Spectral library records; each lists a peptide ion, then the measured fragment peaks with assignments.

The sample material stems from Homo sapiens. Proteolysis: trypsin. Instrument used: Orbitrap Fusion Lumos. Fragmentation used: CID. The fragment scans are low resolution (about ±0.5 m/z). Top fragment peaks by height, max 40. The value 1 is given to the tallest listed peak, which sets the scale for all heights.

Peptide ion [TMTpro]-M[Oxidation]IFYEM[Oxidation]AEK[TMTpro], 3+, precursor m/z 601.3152
[
418.35  0.142
440.29  0.119
451.37  0.710 y1
452.33  0.149
464.53  0.226 y5^2
468.28  0.611
497.79  0.089
508.37  0.098
526.92  0.775
532.07  0.175
535.89  0.203
545.73  1.000 y6^2
546.42  0.878
563.49  0.104
564.46  0.145
566.77  0.169
568.58  0.089
573.56  0.191
576.49  0.368 b6^2
577.27  0.134
580.43  0.282 y2
583.37  0.167
584.35  0.124
586.34  0.088
589.53  0.291
590.46  0.168
592.32  0.256
592.92  0.122
649.54  0.128
650.56  0.200
651.58  0.230 y3
652.57  0.300
671.40  0.090
676.12  0.641 y8^2
676.97  0.134
696.69  0.102
711.54  0.201
712.51  0.116
742.51  0.089
850.04  0.177
]
ID confidence: 99%